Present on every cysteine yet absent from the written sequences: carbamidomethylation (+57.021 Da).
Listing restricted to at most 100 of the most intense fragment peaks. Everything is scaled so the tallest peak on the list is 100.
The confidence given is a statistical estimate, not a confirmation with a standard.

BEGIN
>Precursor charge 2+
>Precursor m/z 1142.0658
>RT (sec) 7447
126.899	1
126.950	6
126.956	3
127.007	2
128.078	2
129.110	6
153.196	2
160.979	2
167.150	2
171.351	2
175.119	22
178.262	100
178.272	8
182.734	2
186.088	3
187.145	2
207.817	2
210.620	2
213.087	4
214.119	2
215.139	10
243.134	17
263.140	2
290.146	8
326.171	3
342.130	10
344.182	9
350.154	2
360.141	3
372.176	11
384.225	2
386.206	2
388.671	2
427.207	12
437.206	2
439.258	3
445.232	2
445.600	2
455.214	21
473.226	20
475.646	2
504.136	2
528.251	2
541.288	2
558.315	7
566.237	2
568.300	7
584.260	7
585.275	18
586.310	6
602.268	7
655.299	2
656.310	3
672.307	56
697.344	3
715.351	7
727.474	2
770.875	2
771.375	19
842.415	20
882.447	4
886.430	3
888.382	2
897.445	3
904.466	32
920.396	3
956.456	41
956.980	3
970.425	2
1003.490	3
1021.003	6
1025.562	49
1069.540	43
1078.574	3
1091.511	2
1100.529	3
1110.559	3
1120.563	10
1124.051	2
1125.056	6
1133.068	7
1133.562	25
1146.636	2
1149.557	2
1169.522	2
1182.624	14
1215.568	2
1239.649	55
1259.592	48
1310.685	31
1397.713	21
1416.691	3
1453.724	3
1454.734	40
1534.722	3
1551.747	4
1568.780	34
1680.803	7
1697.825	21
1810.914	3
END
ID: IEETLENGSAGLLNAVSGTHDR, very strong, 99%
Share of listed intensity explained: 62%
Protein: Hypothetical conserved protein (RHE_CH02340, Q2K7R6)
Species: Rhizobium etli
Precursor neutral mass: 2282.117 Da
What each peak is: 175.119 is y1, 186.088 is NA internal, 215.139 is a2, 243.134 is b2, 290.146 is y2, 342.130 is EET-H2O internal, 344.182 is a3, 360.141 is EET internal, 372.176 is b3, 427.207 is y3, 445.232 is a4, 455.214 is b4-H2O, 473.226 is b4, 528.251 is y4, 558.315 is a5, 568.300 is b5-H2O, 585.275 is y5, 586.310 is b5, 672.307 is y6, 697.344 is b6-H2O, 715.351 is b6, 771.375 is y7, 842.415 is y8, 897.445 is y18-NH3++, 956.456 is y9, 1021.003 is y20++, 1069.540 is y10, 1133.068 is parent-H2O++, 1133.562 is parent-NH3++, 1182.624 is y11, 1239.649 is y12, 1310.685 is y13, 1397.713 is y14, 1454.734 is y15, 1551.747 is y16-NH3, 1568.780 is y16, 1680.803 is y17-NH3, 1697.825 is y17, 1810.914 is y18

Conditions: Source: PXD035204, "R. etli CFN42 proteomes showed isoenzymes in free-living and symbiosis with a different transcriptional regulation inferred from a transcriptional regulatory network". Species sampled: Rhizobium etli CFN 42. Sample conditions: strain: CFN42; material: free-living cells; setting: free-living culture; time: 6 h growth; medium: minimal medium with ammonium chloride and succinate. Protease for the digest: trypsin. Fragmentation was carried out by HCD, with LTQ as the instrument.